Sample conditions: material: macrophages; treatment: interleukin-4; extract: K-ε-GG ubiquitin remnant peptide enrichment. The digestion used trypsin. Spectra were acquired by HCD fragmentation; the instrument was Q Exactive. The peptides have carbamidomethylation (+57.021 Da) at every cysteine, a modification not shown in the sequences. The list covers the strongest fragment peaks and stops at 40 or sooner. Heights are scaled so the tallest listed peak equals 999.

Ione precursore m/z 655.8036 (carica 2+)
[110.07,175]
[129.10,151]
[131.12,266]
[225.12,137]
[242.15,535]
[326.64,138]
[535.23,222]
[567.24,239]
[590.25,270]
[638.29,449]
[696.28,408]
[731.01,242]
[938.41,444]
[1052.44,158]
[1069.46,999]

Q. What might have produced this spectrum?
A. LQMK[GG]EMTCR
Match probability: 0.99
Also possible: none close

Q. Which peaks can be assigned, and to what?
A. 1069.46 y7; 242.15 b2; 938.41 y6; 696.28 y5; 590.25 y8-H2O++; 567.24 y4; 535.23 y7++; 1052.44 y7-NH3; 225.12 b2-NH3

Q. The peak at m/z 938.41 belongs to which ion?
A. For m/z 938.41, the assignment is y6: the last 6 residues (KEMTCR), charge 1+.

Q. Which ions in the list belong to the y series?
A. y4, y5, y6 and y7.

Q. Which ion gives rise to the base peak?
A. The peak at m/z 1069.46 belongs to y7, i.e. the last 7 residues (MKEMTCR), charge 1+.